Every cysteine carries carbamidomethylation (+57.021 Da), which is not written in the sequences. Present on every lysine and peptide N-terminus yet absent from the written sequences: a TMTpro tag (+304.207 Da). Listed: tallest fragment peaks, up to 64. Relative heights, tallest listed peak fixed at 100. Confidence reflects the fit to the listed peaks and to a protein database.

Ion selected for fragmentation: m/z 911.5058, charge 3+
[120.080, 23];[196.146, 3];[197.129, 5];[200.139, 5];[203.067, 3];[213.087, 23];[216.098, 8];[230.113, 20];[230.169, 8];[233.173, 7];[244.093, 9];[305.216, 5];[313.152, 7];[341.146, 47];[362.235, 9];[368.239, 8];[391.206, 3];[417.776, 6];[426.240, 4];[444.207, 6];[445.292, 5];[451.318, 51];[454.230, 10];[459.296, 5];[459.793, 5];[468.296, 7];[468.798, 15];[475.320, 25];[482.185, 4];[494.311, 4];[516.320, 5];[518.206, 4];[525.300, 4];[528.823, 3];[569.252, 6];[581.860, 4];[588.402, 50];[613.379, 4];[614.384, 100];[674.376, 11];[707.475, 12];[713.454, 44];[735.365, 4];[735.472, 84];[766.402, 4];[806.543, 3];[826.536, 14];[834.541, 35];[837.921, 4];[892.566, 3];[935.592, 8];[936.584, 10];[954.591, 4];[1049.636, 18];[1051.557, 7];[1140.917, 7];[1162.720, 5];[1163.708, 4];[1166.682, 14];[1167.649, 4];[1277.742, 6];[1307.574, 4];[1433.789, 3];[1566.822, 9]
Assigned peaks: 451.318 is y1 | 614.384 is y2 | 713.454 is y3 | 826.536 is y4 | 954.591 is y5 | 1166.682 is y7 | 362.235 is b1 | 475.320 is b2 | 588.402 is b3 | 735.472 is b4 | 834.541 is b5 | 935.592 is b6 | 1049.636 is b7 | 1162.720 is b8 | 1277.742 is b9 | 1566.822 is b12 | 1433.789 is b11-H2O | 707.475 is a4 | 806.543 is a5 | 203.067 is int(DS) | 213.087 is int(DP) | 216.098 is int(TN) | 244.093 is int(DQ) | 341.146 is int(PDQ) | 444.207 is int(TNID) | 454.230 is int(PDQL) | 120.080 is immonium F | 305.216 is intact tag
Proposed sequence: GLLFVTNIDSSDPDQLVYK
Assignment confidence: 99%
Competing matches: none
Modifications: only the fixed ones
Molecular formula: C112[13C]14H200N24[15N]4O38
Calculated monoisotopic mass: 2731.4929 Da
Precursor mass error: +1.0 ppm
Matched intensity: 75%
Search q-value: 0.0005
Residues whose order the peaks leave open: S10-D12, P13-D14

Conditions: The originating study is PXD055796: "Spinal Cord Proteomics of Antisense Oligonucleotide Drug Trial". Organism of origin: Homo sapiens. Sample details: run type: fraction series; material: spinal cord tissue; extract: high-pH reversed-phase peptide fraction; fraction: 06. enzyme=trypsin. MS/MS on Orbitrap Astral, fragmentation by HCD.